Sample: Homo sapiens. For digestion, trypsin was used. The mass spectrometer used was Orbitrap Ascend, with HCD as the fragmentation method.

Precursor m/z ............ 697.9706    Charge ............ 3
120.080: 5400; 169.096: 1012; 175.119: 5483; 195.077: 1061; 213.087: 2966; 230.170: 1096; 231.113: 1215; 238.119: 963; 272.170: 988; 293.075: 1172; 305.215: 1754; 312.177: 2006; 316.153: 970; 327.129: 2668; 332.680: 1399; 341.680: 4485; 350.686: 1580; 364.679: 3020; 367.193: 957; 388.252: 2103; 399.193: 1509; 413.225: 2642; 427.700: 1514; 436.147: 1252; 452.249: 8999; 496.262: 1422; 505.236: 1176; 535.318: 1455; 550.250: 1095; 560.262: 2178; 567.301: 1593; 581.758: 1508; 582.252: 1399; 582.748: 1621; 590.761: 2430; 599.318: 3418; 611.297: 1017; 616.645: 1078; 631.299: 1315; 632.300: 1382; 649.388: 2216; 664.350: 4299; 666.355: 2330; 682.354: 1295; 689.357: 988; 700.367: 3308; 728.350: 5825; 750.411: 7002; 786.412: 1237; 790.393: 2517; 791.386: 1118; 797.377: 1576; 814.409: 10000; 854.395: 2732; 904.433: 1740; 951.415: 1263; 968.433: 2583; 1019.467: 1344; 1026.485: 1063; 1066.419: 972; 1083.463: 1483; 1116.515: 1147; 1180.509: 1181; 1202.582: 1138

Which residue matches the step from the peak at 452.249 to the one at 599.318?
Observed difference: 147.069. Matching residue: phenylalanine (F). Residue mass: 147.068.

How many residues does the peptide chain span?
It contains 15 residues.

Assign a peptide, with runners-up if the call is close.
(tmtpro)-M(ox)FTNPDNGS(ph)PAM(ox)THR 99%

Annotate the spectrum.
  120.080 imm. F
  169.096 int. PA
  175.119 y1
  213.087 int. PD
  305.215 tag ion
  312.177 y2
  316.153 y5^2
  327.129 int. NPD
  332.680 y6-CH4SO^2
  364.679 y6^2
  399.193 y7-H3PO4^2
  413.225 y3
  427.700 y8-H3PO4^2
  452.249 b1
  496.262 y4-CH4SO
  535.318 b2-CH4SO
  560.262 y4
  567.301 y5-CH4SO
  590.761 y11-H3PO4^2
  599.318 b2
  631.299 y5
  664.350 y6-CH4SO
  682.354 b3-H2O
  700.367 b3
  728.350 y6
  750.411 b4-CH4SO
  786.412 a4
  797.377 b4-NH3
  814.409 b4
  854.395 y8-H3PO4
  968.433 y9-H3PO4
  1026.485 b6
  1066.419 y9
  1083.463 y10-H3PO4